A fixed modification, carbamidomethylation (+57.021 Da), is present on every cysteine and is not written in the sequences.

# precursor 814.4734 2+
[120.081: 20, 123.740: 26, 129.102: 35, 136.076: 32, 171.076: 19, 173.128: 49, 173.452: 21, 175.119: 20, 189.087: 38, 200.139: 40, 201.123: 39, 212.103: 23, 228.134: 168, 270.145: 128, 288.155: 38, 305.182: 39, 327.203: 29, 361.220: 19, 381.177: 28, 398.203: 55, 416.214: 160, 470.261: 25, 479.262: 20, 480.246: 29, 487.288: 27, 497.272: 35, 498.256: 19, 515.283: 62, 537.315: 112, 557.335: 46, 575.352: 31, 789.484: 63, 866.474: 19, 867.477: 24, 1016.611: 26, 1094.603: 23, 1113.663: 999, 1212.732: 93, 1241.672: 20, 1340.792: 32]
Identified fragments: b2-H2O+ 171.076; internal TV-CO 173.128; y1+ 175.119; b2+ 189.087; internal VQ-CO 200.139; internal TV 201.123; internal PN 212.103; internal VQ 228.134; b3-H2O+ 270.145; b3+ 288.155; internal VQV 327.203; y3+ 361.220; b4-H2O+ 398.203; b4+ 416.214; a5+ 487.288; b5-H2O+ 497.272; b5-NH3+ 498.256; b5+ 515.283; y10++ 557.335; y5+ 575.352; y7+ 789.484; y9+ 1016.611; y10+ 1113.663; y11+ 1212.732; y12+ 1340.792
Candidate sequences:
1. STVQVPNITITIVSR (0.99)
Modifications: none; Elemental formula: C71H126N20O23; Theoretical neutral mass: 1626.9305 Da; Explained intensity: 83%; Protein match: Periplasmic thioredoxin domain-containing protein (SMUL_2918, A0AA86AP81); Taxon: Sulfurospirillum multivorans; Stretches of unproven order: S1-T2, N7-I8, T9-I10, T11-I12, V13-S14

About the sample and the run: Species listed for the study: Sulfurospirillum multivorans and Sulfurospirillum cavolei NBRC 109482. The sample: material: cells; extract: crude extract, short SDS gel cleanup. Digested with trypsin. Fragmentation was carried out by HCD, with Orbitrap Fusion as the instrument.